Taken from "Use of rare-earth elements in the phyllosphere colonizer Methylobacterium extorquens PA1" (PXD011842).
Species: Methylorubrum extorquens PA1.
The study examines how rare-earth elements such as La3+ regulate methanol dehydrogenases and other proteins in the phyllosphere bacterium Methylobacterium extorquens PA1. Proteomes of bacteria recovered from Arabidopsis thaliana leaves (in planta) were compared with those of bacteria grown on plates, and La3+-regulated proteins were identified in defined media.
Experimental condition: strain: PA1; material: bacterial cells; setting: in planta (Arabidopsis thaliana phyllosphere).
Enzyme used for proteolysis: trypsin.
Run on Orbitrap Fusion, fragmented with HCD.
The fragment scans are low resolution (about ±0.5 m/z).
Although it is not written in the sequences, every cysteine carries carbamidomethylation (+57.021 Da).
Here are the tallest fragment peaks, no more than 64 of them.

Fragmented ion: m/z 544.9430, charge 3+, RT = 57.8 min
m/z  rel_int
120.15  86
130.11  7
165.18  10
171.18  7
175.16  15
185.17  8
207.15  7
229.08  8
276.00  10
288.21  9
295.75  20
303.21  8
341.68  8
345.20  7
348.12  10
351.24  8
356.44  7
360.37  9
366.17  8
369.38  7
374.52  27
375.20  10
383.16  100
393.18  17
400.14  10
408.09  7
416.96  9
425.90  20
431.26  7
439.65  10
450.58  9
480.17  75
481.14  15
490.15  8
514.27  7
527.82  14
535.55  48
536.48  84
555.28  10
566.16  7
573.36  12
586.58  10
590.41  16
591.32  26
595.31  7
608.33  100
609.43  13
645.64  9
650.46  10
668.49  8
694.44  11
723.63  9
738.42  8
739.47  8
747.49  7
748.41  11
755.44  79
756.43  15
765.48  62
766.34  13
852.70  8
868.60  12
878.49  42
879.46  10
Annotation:
immonium F	120.15
y1	175.16
y2-NH3	229.08
b3	348.12
b7(2+)	383.16
y3	393.18
b8(2+)	439.65
y4	480.17
y4 13C	481.14
b5	536.48
y5-H2O	590.41
y5	608.33
y5 13C	609.43
b6	650.46
b12(2+)	694.44
y6-NH3	738.42
b7-H2O	747.49
y6	755.44
y6 13C	756.43
b7	765.48
b7 13C	766.34
y7	868.60
b8	878.49
b8 13C	879.46
Candidate: PLHSTNDLFQSFAR
Match probability: 99%
Calculated mass: 1631.8056 Da | Error: +1.0 ppm | Explained intensity: 65% | Cleavages seen: 10 of 13 | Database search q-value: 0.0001 | Protein's organism: Methylorubrum extorquens | Observed mass: 1631.807 Da | Residues the ladder does not order: P1-H3, S4-T5